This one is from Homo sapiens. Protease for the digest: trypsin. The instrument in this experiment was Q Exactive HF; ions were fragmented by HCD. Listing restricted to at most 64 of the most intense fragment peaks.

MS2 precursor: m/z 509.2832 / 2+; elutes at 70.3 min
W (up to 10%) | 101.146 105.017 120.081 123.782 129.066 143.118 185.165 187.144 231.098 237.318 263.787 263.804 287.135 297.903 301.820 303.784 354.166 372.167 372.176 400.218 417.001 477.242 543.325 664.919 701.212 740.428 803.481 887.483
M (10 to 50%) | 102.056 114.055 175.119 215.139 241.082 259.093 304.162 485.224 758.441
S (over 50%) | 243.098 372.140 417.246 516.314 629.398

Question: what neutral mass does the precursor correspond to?
Take the m/z, subtract 1.00728, multiply what remains by 2, and you get 1016.552 Da.

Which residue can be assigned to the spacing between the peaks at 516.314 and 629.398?
The residue matching the gap of 113.084 is leucine or isoleucine (L/I), residue mass 113.084.

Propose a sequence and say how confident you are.
TASELLLDR, probability 0.98

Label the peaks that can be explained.
516.314 y4 | 629.398 y5 | 102.056 imm E | 758.441 y6 | 175.119 y1 | 740.428 y6-H2O

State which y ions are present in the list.
y1, y4, y5 and y6.

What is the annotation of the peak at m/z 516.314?
The annotation at m/z 516.314 is y4, which stands for the last 4 residues (LLDR), charge 1+.

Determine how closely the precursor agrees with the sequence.
We calculate m/z 509.2824, so the error is +1.6 ppm.